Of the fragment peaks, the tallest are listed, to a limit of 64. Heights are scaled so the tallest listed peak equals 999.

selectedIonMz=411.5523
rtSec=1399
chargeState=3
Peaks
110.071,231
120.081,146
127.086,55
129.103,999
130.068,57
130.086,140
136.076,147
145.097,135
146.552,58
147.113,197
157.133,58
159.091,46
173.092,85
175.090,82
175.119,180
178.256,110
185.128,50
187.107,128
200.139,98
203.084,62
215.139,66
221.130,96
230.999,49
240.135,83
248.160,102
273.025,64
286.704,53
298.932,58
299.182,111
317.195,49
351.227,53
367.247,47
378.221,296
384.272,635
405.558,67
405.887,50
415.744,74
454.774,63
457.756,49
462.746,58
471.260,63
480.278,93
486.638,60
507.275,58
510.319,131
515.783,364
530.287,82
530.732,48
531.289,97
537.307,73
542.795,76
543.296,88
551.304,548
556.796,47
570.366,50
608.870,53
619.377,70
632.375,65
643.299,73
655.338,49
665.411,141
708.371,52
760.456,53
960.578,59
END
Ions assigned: y1 (175.119) | y4++ (286.704) | y5++ (351.227) | y6++ (415.744) | y8++ (515.783) | y9++ (551.304) | b2 (203.084) | y7-H2O++ (471.260) | y8-NH3++ (507.275) | y9-NH3++ (542.795) | a2 (175.090) | y9-NH3++ M+1 (543.296)
Putative IDs: {"MAAEEEKRLR": "almost certain, 99%"}
Precursor error: +0.6 ppm
Precursor neutral mass: 1231.635 Da
Order not shown by the fragments: A3-E4, K7-L9

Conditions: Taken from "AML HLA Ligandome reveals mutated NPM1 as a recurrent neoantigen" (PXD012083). The sample derives from Homo sapiens. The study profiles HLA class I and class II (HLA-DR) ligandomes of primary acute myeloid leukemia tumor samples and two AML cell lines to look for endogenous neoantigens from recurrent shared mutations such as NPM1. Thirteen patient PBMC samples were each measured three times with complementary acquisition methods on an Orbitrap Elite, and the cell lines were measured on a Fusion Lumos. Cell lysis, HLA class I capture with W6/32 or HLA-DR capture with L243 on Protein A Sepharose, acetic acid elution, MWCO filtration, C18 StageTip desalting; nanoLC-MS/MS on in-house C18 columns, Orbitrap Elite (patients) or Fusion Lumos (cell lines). Sample details: clinical group: acute myeloid leukemia; extract: HLA-bound peptides (immunoprecipitation). A protease was not used on the sample before the peptides were measured. Ion dissociation was performed by HCD.